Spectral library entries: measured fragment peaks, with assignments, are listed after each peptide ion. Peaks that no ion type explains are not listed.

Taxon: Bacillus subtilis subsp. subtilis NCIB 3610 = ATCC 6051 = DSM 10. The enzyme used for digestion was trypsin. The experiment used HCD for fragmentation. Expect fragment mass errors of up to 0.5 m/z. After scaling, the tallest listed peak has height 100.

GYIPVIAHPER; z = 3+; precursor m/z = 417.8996
• 221.10	40.5 (b2)
• 305.20	17.5 (y5^2+)
• 361.93	37.8 (y6^2+)
• 383.13	26.5 (y3-H2O)
• 401.17	82.8 (y3)
• 411.21	21.4 (y7^2+)
• 431.19	16.2 (b4)
• 460.11	100.0 (y8^2+)
• 538.11	40.6 (y4)
• 609.26	60.2 (y5)
• 722.26	81.2 (y6)
• 723.35	27.2 (y6 isotope)
• 821.31	17.7 (y7)
ID confidence: 0.99

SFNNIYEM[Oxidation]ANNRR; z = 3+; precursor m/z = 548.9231
• 207.12	100.0 (a2)
• 235.16	16.6 (b2)
• 349.21	3.1 (b3)
• 357.31	11.1 (y8^3+)
• 453.88	10.2 (y7^2+)
• 535.41	49.3 (y8^2+)
• 591.93	16.8 (y9^2+ or b10-H2O^2+)
• 648.97	21.0 (y10^2+ or b11-H2O^2+)
• 705.91	58.7 (y11^2+)
ID confidence: 0.99

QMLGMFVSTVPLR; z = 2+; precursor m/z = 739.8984
• 232.14	35.1 (a2)
• 242.07	32.5 (b2-H2O)
• 260.02	33.7 (b2)
• 368.13	19.5 (y3-NH3)
• 373.18	26.0 (b3)
• 385.24	62.7 (y3)
• 413.17	68.8 (b4-NH3)
• 533.20	49.5 (a5)
• 544.12	26.8 (b5-NH3)
• 672.34	72.5 (y6)
• 731.00	87.9 (precursor-H2O^2+)
• 771.39	52.2 (y7)
• 894.39	39.4 (b8)
• 918.54	100.0 (y8)
• 919.49	36.9 (y8 isotope)
• 1106.54	65.1 (y10)
• 1107.55	33.4 (y10 isotope)
ID confidence: 0.99

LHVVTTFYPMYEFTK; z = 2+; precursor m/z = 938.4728
• 223.20	13.6 (a2)
• 234.07	20.2 (b2-NH3)
• 248.13	5.7 (y2)
• 251.17	100.0 (b2)
• 332.23	6.7 (b3-H2O)
• 350.21	67.4 (b3)
• 351.13	8.4 (b3 isotope)
• 395.17	7.8 (y3)
• 421.24	4.3 (a4)
• 449.20	13.1 (b4)
• 506.15	2.8 (y4-H2O)
• 524.19	6.6 (y4)
• 532.27	3.7 (b5-H2O)
• 550.22	2.8 (b5)
• 633.28	3.8 (b6-H2O)
• 687.22	7.9 (y5)
• 881.96	2.8 (y14^2+)
• 915.39	37.5 (y7)
• 916.44	10.6 (y7 isotope)
• 1078.51	12.2 (y8)
• 1079.57	3.9 (y8 isotope)
• 1171.59	9.9 (b10-H2O)
• 1172.66	8.8 (b10-H2O isotope)
ID confidence: 0.99